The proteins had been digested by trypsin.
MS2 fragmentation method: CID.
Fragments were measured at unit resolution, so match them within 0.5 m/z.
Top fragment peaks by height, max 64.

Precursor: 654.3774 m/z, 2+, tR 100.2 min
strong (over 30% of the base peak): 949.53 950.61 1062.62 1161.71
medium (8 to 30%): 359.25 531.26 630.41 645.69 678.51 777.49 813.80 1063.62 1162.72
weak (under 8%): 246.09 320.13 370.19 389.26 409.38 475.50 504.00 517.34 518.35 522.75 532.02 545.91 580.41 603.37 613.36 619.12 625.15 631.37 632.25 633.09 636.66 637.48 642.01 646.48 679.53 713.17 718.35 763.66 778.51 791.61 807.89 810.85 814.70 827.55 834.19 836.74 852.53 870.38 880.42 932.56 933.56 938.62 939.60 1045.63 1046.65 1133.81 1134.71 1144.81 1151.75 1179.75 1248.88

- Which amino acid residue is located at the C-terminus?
  Lysine, i.e. K.

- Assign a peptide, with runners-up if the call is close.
  * RVNFLFGDIVK (probable)
* RVNFLFGDLVK (unlikely)
Mass alone cannot separate the I and L versions.

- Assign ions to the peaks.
  y2 = 246.09 | y3 = 359.25 | b4 = 517.34 | y5 = 531.26 | b5-NH3 = 613.36 | b5 = 630.41 | b5 isotope = 631.37 | prec-H2O^2 = 645.69 | y6 = 678.51 | y6 isotope = 679.53 | b6 = 777.49 | b6 isotope = 778.51 | b8-NH3 = 932.56 | b8-NH3 isotope = 933.56 | y8 = 938.62 | b8 = 949.53 | b8 isotope = 950.61 | b9-NH3 = 1045.63 | b9-NH3 isotope = 1046.65 | b9 = 1062.62 | b9 isotope = 1063.62 | y10 = 1151.75 | b10 = 1161.71 | b10 isotope = 1162.72

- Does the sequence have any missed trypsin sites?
  Count: 1. Location: after R1.

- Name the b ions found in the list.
  b4, b5, b6, b8, b9 and b10.